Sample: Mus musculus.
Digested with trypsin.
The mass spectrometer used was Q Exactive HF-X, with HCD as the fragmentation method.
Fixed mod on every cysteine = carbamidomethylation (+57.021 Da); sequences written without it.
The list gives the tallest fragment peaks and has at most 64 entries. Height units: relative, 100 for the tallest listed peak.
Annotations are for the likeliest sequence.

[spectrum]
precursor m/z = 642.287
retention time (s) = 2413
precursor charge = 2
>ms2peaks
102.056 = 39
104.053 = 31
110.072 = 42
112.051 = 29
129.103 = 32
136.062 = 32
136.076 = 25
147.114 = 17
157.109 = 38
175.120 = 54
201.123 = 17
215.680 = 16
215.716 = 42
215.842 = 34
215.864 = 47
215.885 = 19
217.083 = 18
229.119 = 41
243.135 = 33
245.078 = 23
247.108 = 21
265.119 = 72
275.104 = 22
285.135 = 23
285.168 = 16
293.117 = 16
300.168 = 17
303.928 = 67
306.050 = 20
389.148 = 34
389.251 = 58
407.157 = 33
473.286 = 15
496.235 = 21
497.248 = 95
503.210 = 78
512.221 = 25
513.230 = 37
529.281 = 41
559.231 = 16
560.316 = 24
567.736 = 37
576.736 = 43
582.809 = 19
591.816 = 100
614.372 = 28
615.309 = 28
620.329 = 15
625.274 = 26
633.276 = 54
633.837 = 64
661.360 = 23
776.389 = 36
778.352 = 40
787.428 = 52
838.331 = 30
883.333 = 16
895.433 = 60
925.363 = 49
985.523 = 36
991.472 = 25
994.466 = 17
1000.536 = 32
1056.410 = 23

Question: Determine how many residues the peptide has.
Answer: Number of residues: 10.

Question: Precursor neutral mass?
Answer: 1282.559 Da, which is the difference m/z − 1.00728 multiplied by 2.

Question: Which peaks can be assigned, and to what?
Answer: 513.230 is y4, 778.352 is y6 +HQ, 991.472 is y8 +NV, 496.235 is y8++, 293.117 is b2 +EY, 407.157 is b3 +N, 512.221 is b8++, 576.736 is b9++ +E, 243.135 is y2-H2O, 275.104 is b2-H2O, 389.148 is b3-H2O, 625.274 is b5-H2O, 503.210 is b8-H2O++, 567.736 is b9-H2O++, 102.056 is a1, 265.119 is a2, 633.276 is precursor-H2O++, 110.072 is imm(H), 136.076 is imm(Y)

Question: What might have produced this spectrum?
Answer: EYNVHQHDEL
Conf.: near certain, 99%

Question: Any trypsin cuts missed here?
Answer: Missed sites: 0.

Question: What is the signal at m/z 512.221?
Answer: m/z 512.221 corresponds to b8++, i.e. the first 8 residues (EYNVHQHD), charge 2+.

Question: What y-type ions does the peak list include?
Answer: y4, y6 and y8.

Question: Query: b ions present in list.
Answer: b2, b3, b8 and b9.